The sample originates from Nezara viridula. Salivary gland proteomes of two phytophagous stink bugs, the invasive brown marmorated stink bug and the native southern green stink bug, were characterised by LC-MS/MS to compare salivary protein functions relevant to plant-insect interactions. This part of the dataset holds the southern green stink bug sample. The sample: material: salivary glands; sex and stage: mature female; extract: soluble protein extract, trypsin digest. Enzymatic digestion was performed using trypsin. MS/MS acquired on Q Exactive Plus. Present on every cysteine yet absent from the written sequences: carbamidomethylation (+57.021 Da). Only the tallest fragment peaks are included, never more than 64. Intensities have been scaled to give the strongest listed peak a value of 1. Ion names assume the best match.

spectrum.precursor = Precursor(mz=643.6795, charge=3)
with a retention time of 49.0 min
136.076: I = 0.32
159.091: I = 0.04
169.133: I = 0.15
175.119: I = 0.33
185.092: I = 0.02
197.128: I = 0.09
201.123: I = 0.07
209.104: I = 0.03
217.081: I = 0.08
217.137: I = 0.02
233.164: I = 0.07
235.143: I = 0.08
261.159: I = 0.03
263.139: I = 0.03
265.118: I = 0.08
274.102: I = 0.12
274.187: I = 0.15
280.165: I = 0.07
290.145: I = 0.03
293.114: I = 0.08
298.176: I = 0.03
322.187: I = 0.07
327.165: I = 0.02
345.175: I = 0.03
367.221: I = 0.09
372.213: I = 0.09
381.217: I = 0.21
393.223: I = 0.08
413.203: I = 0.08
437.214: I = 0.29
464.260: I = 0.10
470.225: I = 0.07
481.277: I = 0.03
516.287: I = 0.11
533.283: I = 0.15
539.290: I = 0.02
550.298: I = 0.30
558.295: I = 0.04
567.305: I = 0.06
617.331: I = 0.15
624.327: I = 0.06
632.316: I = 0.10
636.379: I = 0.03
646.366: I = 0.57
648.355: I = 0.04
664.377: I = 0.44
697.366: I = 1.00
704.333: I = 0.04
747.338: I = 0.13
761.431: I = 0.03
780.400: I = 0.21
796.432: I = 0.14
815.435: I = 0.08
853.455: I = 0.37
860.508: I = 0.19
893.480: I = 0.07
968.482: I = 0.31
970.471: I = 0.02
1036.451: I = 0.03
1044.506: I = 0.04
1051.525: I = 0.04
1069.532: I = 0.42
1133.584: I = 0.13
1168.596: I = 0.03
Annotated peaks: 175.119 (y1); 290.145 (y2); 437.214 (y3); 550.298 (y4); 697.366 (y5); 796.432 (y6); 853.455 (y7); 968.482 (y8); 1069.532 (y9); 1168.596 (y10); 322.187 (b3); 393.223 (b4); 464.260 (b5); 664.377 (b7); 761.431 (b8); 381.217 (b8(2+)); 481.277 (b10(2+)); 1133.584 (b12); 567.305 (b12(2+)); 1051.525 (y9-18); 624.327 (y11-18(2+)); 533.283 (b6-18); 646.366 (b7-18); 372.213 (b8-18(2+)); 558.295 (b12-18(2+)); 636.379 (a7); 169.133 (internal PV-28); 197.128 (internal PV); 201.123 (internal SL); 209.104 (internal HA); 217.081 (internal TD); 233.164 (internal FL-28); 261.159 (internal FL); 274.102 (internal TDG); 280.165 (internal SLP-18); 298.176 (internal SLP); 413.203 (internal PVTD); 470.225 (internal PVTDG)
Peptide: ALHAASLPVTDGVFLFDR
Confidence: 99%
Competing matches: nothing close
Modified residues: none
Chemical formula: C89H137N23O25
Cleavages seen: 14 of 17
Source protein: Dolichyl-diphosphooligosaccharide--protein glycosyltransferase subunit 2 (NEZAVI_LOCUS12781, A0A9P0HLS2)
Location: 170-187
Organism: Nezara viridula
Termini: one end was not made by the enzyme